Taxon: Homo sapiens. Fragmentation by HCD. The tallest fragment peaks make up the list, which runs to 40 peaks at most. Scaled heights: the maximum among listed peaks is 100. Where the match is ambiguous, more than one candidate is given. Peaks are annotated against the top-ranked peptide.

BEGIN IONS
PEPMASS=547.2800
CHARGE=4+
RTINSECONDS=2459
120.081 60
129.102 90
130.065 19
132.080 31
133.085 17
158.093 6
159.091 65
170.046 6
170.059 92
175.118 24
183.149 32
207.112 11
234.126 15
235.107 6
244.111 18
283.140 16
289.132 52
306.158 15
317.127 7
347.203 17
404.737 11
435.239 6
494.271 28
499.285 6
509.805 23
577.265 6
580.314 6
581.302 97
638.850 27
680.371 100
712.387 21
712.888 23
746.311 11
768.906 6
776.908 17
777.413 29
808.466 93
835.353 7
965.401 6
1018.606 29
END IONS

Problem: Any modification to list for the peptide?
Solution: Nope.

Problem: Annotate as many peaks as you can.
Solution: 175.118 is y1 | 347.203 is y3 | 494.271 is y4 | 581.302 is y5 | 680.371 is y6 | 808.466 is y7 | 404.737 is y7++ | 1018.606 is y9 | 509.805 is y9++ | 638.850 is y12++ | 712.387 is y13++ | 776.908 is y14++ | 435.239 is y16++++ | 158.093 is y1-NH3 | 746.311 is b6-NH3 | 306.158 is a2 | 207.112 is int FS-CO | 235.107 is int FS | 120.081 is F immonium | 159.091 is W immonium | 712.888 is y13++ isotope | 777.413 is y14++ isotope

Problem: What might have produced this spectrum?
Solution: WFDGKEFSGNPIKVSFATR (prob. 99%)